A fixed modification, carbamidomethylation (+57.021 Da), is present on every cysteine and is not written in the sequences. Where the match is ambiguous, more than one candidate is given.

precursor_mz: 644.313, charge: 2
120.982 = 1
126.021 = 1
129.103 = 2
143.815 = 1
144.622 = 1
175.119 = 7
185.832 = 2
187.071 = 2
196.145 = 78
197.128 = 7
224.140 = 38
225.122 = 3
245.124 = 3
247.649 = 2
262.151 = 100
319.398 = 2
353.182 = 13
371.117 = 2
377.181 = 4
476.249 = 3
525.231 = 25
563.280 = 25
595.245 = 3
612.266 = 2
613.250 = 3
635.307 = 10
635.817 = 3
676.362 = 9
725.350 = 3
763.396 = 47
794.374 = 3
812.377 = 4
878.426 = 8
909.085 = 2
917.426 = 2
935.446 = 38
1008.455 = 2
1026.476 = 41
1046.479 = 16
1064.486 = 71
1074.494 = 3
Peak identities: 175.119 [y1 +R], 262.151 [y2 +S], 377.181 [y3 +D], 476.249 [y4 +V], 563.280 [y5 +S], 676.362 [y6 +L], 763.396 [y7 +S], 878.426 [y8 +D], 935.446 [y9 +G], 1046.479 [y10 +E[Dehydrated]], 353.182 [b3 +QLE[Dehydrated]], 525.231 [b5 +GD], 612.266 [b6 +S], 725.350 [b7 +L], 812.377 [b8 +S], 1026.476 [b10 +VD], 245.124 [y2-NH3], 917.426 [y9-H2O], 224.140 [b2-H2O], 225.122 [b2-NH3], 595.245 [b6-NH3], 794.374 [b8-H2O], 1008.455 [b10-H2O], 635.307 [prec-H2O^2]
Match: QLE[Dehydrated]GDSLSVDSR
Assignment confidence: 30%
Other candidates: other, probability 70%
Neutral mass: 1286.611 Da

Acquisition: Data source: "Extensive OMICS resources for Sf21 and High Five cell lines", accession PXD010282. The study covers Spodoptera frugiperda and Trichoplusia ni. Conditions of this sample: strain: High Five; material: cells; extract: tryptic peptides, high pH reversed-phase prefractionated; method: MaxQuant Andromeda peak list, HCD FTMS. Digestion enzyme: trypsin. Where isotope peaks gave a fragment's charge, it was converted to its singly charged m/z.